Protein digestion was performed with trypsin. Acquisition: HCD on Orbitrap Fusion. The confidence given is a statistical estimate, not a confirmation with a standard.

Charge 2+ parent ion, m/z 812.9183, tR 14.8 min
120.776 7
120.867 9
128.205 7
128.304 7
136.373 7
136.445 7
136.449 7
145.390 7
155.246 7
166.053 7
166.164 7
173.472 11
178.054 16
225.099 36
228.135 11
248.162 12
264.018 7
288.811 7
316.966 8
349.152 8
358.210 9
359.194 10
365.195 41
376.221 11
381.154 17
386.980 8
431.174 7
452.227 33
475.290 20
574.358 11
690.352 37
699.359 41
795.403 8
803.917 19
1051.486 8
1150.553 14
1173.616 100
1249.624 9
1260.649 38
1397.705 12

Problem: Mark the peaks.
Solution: y2 248.162 | y3 376.221 | y4 475.290 | y5 574.358 | y11 1173.616 | y12 1260.649 | y13 1397.705 | y13++ 699.359 | b2 228.135 | b3 365.195 | b4 452.227 | b10 1051.486 | b11 1150.553 | b12 1249.624 | y3-H2O 358.210 | y3-NH3 359.194 | y13-H2O++ 690.352 | p-H2O++ 803.917 | HS internal 225.099

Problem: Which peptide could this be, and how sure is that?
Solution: VQHSPSSDNVVVQTK (0.99)

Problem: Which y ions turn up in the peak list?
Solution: y2, y3, y4, y5, y11, y12 and y13.

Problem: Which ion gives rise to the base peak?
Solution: mz=1173.616; ion=y11; description=the last 11 residues (PSSDNVVVQTK), charge 1+

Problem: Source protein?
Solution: 3-keto-alpha-glucoside-1,2-lyase/3-keto-2-hydroxy-glucal hydratase domain-containing protein (kuste3741, Q1Q3B7, Kuenenia stuttgartiensis), residues 76 to 90; the same sequence is also encoded elsewhere (other genes: 1).